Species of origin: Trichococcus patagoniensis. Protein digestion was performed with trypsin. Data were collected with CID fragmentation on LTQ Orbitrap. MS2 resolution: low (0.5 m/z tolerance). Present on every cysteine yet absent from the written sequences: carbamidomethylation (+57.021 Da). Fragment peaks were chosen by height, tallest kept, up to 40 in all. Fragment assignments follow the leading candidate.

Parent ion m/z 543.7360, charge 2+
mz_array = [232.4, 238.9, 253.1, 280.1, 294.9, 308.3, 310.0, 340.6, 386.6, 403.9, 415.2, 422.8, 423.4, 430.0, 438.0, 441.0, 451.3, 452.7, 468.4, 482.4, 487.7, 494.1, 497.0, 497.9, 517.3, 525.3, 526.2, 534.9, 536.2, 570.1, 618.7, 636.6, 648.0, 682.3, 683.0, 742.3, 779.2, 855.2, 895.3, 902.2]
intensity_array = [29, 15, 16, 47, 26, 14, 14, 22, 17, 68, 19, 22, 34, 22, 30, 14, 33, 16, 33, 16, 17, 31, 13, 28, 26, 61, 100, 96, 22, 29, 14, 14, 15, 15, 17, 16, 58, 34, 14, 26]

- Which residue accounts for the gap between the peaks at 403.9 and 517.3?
  The two peaks differ by 113.4; this matches leucine or isoleucine (L/I), residue mass 113.1.

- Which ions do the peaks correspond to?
  - 403.9: y4
- 517.3: y5
- 779.2: y7
- 308.3: b2
- 570.1: b4
- 855.2: b7
- 280.1: a2
- 534.9: prec-H2O++

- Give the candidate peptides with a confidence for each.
  CFDFLGDGR
Reliability: 0.98
Next best: none

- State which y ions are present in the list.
  y4, y5 and y7.